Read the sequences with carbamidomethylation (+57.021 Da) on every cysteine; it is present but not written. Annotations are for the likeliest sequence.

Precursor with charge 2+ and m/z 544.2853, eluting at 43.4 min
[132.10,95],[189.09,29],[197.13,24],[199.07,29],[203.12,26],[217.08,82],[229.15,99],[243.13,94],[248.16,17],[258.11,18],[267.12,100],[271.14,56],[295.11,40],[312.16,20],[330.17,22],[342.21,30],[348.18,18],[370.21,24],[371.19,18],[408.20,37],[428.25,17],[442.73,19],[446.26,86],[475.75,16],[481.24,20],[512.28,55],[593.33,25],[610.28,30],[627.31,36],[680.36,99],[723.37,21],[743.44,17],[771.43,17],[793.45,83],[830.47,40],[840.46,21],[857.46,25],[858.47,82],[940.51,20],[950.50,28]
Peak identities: 132.10 (y1), 348.18 (y3), 271.14 (b3), 370.21 (b4), 627.31 (b6), 243.13 (y2-H2O), 330.17 (y3-H2O), 481.24 (b5-NH3), 610.28 (b6-NH3), 723.37 (b7-NH3), 342.21 (a4), 371.19 (internal QEL)
Best match: VGNVQELSEL (99%)
Modified residues: none
Formula: C46H78N12O18
Theoretical neutral mass: 1086.5557 Da
Error: +0.3 ppm
Matched intensity: 28%
Backbone bonds with an ion: 5 of 9
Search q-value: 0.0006
Protein match: Collagen alpha-3(VI) chain (COL6A3, P12111)
Protein positions: 1799-1808
Protein's organism: Homo sapiens

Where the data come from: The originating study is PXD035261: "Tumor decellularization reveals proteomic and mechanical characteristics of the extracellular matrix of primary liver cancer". Species: Homo sapiens. enzyme=trypsin. Fragment spectra were generated by HCD and measured on Orbitrap Fusion Lumos.